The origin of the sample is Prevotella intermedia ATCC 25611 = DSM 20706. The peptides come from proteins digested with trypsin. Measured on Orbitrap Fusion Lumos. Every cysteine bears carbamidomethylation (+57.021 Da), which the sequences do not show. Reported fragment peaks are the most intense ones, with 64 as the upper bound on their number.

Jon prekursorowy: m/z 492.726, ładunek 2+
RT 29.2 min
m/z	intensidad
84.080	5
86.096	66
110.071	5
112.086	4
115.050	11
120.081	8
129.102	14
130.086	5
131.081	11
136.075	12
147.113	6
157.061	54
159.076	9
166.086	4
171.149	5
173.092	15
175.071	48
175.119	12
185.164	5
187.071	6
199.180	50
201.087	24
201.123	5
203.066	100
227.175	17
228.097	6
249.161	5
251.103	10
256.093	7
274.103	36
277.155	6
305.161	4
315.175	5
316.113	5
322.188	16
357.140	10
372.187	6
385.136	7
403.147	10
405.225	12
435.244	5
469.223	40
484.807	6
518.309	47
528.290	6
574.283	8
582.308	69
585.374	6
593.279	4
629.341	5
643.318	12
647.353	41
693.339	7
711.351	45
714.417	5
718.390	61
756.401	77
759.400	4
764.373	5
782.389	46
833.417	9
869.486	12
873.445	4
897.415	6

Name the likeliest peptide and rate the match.
SDAEIM[Oxidation]RF - 0.99

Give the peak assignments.
203.07  b2
582.31  y4
86.10  Imm-L/I
718.39  y6-CH4SO
175.07  a2
518.31  y4-CH4SO
782.39  y6
711.35  y5
647.35  y5-CH4SO
469.22  y3
274.10  b3
201.09  int. AE
322.19  y2
173.09  int. AE-CO
405.23  y3-CH4SO
403.15  b4
159.08  int. DA-CO
833.42  y7-CH4SO
120.08  Imm-F
693.34  y5-H2O
256.09  b3-H2O
385.14  b4-H2O
897.42  y7
187.07  int. DA
316.11  int. DAE
764.37  y6-H2O
112.09  Imm-R-NH3
305.16  y2-NH3
166.09  y1

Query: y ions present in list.
y1, y2, y3, y4, y5, y6 and y7.